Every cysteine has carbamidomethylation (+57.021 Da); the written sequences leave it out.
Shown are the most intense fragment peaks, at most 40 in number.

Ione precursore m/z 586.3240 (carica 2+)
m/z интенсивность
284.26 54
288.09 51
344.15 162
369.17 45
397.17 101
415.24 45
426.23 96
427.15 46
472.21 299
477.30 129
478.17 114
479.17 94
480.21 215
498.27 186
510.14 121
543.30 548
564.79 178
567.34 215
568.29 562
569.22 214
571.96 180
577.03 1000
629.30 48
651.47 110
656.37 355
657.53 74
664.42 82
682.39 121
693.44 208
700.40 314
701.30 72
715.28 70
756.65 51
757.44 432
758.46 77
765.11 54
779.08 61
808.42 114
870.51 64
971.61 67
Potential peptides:
1) EATLTIAQYR(+6) - 99%
Mods: a heavy SILAC label on R10; Formula: C45[13C]6H84N14O17; Calculated mass: 1170.6340 Da; Matched intensity: 59%; Protein: Acyl-CoA dehydrogenase family member 11 (ACAD11, Q709F0); Protein's organism: Homo sapiens; Neutral mass: 1170.633 Da
Identified fragments:
284.26 → b3-H2O
344.15 → y2
397.17 → b4-H2O
415.24 → b4
472.21 → y3
477.30 → y8-H2O++
498.27 → b5-H2O
543.30 → y4
577.03 → p-H2O++
629.30 → b6
656.37 → y5
657.53 → y5 iso1
682.39 → b7-H2O
700.40 → b7
701.30 → b7 iso1
757.44 → y6
758.46 → y6 iso1
870.51 → y7
971.61 → y8

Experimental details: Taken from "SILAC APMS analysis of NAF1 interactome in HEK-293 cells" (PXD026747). The analysed material came from Homo sapiens. Sample conditions: strain: Flp-In T-REx 293; material: cells; time: 3 h induction. The digest was prepared with trypsin. The mass spectrometer was LTQ Orbitrap Elite. The fragment scans are low resolution (about ±0.5 m/z).